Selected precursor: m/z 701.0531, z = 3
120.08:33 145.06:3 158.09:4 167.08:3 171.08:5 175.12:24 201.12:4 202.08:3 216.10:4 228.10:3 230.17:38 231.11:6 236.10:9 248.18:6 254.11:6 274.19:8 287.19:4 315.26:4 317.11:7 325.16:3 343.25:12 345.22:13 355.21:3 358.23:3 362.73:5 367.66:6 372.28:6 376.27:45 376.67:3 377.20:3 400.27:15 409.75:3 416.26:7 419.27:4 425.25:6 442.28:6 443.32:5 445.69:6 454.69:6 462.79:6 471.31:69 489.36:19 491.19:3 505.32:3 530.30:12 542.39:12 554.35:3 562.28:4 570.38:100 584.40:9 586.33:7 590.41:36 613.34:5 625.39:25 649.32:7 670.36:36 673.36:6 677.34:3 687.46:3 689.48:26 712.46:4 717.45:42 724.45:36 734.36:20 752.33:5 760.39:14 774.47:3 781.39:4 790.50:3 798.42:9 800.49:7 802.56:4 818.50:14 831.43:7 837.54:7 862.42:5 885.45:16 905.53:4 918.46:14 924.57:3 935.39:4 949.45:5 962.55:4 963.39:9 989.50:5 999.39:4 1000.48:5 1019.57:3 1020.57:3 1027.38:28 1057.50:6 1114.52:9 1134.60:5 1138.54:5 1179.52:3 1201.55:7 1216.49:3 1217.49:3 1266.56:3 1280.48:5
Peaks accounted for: 158.09 (y1-NH3), 175.12 (y1), 230.17 (intact tag), 315.26 (a1), 343.25 (b1), 345.22 (y3), 425.25 (y4-NH3), 442.28 (y4), 554.35 (b4), 586.33 (y6), 625.39 (b5), 673.36 (y7), 724.45 (b6), 760.39 (y8), 831.43 (y9), 837.54 (b7), 918.46 (y10), 924.57 (b8), 989.50 (y11)
Proposed peptide: (+229.16)-IPGGAVISSTASASSGSPGLR
Chance of being right: 0.98
Runners-up: none found
Mods: a TMT 6/10/11-plex tag on the N-terminus
Bonds covered: 15 of 20
Stretches of unproven order: P2-G4, S9-T10, G16-S17, G19-L20

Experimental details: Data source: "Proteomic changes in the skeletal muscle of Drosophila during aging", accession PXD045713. Sample species: Drosophila melanogaster. The sample: run type: fraction series; strain: w1118; material: thorax (skeletal muscle), male; mixed conditions: age 1 week and 8 weeks; fraction: 2. The digesting enzyme was trypsin. The spectra come from Orbitrap Fusion, and fragmentation was by HCD.